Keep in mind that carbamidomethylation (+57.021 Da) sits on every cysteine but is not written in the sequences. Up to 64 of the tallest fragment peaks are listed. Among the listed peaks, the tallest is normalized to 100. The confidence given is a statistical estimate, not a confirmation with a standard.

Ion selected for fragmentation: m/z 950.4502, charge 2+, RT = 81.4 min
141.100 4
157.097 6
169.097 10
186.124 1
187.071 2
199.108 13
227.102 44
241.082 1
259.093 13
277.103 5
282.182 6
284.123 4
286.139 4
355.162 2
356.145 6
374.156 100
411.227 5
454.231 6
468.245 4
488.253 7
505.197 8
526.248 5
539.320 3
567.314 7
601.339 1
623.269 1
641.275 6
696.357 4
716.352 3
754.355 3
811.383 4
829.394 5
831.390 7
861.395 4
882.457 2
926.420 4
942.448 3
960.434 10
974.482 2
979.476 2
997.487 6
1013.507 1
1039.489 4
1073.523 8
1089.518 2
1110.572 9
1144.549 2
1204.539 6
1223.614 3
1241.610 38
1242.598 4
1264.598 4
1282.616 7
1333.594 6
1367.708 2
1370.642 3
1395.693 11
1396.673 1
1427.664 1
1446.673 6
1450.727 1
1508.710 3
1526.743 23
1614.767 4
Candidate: VGEPALEDDLKDLMPEE
Confidence: 99%
Calculated monoisotopic mass: 1898.8819 Da
Mass error: +2.1 ppm
Explained intensity: 74%
Organism: Sordaria macrospora
Precursor neutral mass: 1898.886 Da
Order not fixed by the main ion series: V1-G2, P4-A5, K11-D12
Matched peaks:
y3	374.156
internal EP	227.102
b14	1526.743
internal EP-28	199.108
y2-18	259.093
b13	1395.693
internal PA	169.097
y4	505.197
internal KDLM	488.253
b6	567.314
b12	1282.616
internal PALEDD	641.275
y3-18	356.145
internal PAL	282.182
b5	454.231
y10	1204.539
y12	1446.673
y11	1333.594
b2	157.097
internal PALED	526.248
internal EPAL	411.227
y2	277.103
y14	1614.767
y7	861.395
b9	926.420
internal GEP	284.123
b3	286.139
b7	696.357
b10	1039.489
b12-18	1264.598
b8	811.383
b14-18	1508.710
a6	539.320
internal GEPA	355.162
internal GE	187.071
y8	974.482
y9	1089.518
a13	1367.708

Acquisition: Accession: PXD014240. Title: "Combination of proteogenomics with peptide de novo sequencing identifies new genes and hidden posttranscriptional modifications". Biological source: Sordaria macrospora. Protein digestion was performed with trypsin.